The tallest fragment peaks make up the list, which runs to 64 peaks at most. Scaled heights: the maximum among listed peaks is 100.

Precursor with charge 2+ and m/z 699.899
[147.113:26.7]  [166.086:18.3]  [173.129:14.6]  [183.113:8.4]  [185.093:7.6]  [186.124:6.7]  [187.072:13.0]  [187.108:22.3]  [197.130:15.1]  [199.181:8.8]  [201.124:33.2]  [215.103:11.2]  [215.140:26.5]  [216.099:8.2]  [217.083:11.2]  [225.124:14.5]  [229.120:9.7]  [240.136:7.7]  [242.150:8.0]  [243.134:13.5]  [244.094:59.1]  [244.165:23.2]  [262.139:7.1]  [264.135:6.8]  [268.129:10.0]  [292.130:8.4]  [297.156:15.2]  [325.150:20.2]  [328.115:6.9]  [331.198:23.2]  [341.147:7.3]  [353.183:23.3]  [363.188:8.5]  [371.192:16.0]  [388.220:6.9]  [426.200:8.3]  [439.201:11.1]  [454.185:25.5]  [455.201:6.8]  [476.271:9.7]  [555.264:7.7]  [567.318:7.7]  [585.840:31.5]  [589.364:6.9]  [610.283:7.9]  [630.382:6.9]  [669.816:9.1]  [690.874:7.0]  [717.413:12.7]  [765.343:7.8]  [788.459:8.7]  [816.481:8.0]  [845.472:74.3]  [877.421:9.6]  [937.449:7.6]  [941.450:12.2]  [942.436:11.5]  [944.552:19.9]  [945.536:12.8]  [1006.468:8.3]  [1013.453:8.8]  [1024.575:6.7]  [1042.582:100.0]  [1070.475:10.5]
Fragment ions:
y1 147.113
a2 201.124
b2 229.120
y2 262.139
internal PEN 341.147
y3 363.188
y4 476.271
internal PENIL 567.318
y10++ 585.840
y5 589.364
y7 816.481
y8 945.536
y9-H2O 1024.575
y9 1042.582
Candidate sequences:
1. DIKPENILLTDK: 99%
Elemental formula: C62H107N15O21
Bond coverage: 9 of 11
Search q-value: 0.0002
Precursor neutral mass: 1397.783 Da

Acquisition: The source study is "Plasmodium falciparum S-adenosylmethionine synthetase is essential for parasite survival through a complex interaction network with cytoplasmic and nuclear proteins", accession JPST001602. Proteins were cut into peptides with trypsin. Fragmentation mode: HCD.